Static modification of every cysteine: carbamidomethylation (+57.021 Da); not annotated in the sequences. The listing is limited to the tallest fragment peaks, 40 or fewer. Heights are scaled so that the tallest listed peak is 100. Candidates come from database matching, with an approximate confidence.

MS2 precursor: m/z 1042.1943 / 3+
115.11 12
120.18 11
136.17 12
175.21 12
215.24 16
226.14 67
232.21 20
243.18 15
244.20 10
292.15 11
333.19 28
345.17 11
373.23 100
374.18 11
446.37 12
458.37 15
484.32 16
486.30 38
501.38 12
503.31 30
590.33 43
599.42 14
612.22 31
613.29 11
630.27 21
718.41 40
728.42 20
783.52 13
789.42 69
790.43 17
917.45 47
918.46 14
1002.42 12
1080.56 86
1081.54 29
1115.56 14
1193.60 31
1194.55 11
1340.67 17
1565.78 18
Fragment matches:
| m/z | ion |
|---|---|
| 1080.56 | y10 |
| 789.42 | y8 |
| 917.45 | y9 |
| 590.33 | y6 |
| 718.41 | y7 |
| 486.30 | y5-NH3 |
| 612.22 | b6-H2O |
| 1193.60 | y11 |
| 503.31 | y5 |
| 1081.54 | y10 isotope |
| 333.19 | y3 |
| 630.27 | b6 |
| 232.21 | y2 |
| 1565.78 | y14 |
| 1340.67 | y12 |
| 790.43 | y8 isotope |
| 243.18 | b2 |
| 1115.56 | b10 |
| 918.46 | y9 isotope |
| 783.52 | y14++ |
| 446.37 | y4 |
| 1002.42 | b9 |
| 175.21 | y1 |
| 136.17 | immonium Y |
| 501.38 | b5 |
| 1194.55 | y11 isotope |
| 120.18 | immonium F |
Proposed peptide: ELGSNEPFQLLETTPQFIYQAQSGLTGR (0.99)
Modifications: none
Elemental formula: C139H214N36O46
Monoisotopic mass: 3123.5513 Da
Error: +3.1 ppm
Intensity explained: 69%
Bond coverage: 18 of 27
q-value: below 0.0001
Precursor neutral mass: 3123.561 Da
Residues the ladder does not order: E1-L2, G3-N5, P7-Q9, L11-T14, P15-Q16

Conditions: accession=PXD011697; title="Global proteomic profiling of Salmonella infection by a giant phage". The sample was prepared from Salmonella phage SPN3US. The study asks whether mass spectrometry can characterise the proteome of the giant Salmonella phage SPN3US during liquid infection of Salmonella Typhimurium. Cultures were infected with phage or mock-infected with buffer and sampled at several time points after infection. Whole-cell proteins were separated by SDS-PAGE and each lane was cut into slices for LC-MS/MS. Experimental condition: material: cells; medium: M9CA medium with glucose. Enzyme used for proteolysis: trypsin. The mass spectrometer was Orbitrap Fusion Lumos. Expect fragment mass errors of up to 0.5 m/z.